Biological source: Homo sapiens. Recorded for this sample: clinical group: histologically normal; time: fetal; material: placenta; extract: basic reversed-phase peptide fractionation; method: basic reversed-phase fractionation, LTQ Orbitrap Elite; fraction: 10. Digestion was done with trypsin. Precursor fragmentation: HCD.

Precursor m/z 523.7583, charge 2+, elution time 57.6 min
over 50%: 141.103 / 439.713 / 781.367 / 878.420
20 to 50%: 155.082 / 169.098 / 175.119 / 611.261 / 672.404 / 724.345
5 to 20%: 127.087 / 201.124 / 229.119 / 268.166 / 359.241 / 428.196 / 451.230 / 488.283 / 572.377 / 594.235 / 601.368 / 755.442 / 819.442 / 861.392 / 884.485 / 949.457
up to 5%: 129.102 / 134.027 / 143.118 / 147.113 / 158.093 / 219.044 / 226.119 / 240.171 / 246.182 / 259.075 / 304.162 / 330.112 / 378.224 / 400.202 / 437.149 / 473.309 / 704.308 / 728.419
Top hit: PAPGIC(cam)FER 0.99
Calculated monoisotopic mass: 1045.5015 Da | Share of listed intensity explained: 78% | Bonds covered: 8 of 8 | Protein: Disintegrin and metalloproteinase domain-containing protein 12 (ADAM12, O43184) | Precursor neutral mass: 1045.502 Da | Order taken from the database: none
Peak identities: 175.119 y1, 304.162 y2, 451.230 y3, 611.261 y4, 724.345 y5, 781.367 y6, 878.420 y7, 439.713 y7^2+, 949.457 y8, 169.098 b2, 158.093 y1-NH3, 594.235 y4-NH3, 861.392 y7-NH3, 141.103 a2, 127.087 internal PG-CO, 155.082 internal PG, 226.119 internal APG, 268.166 internal PGI, 428.196 internal PGIC(cam), 437.149 internal C(cam)FE, 704.308 internal PGIC(cam)FE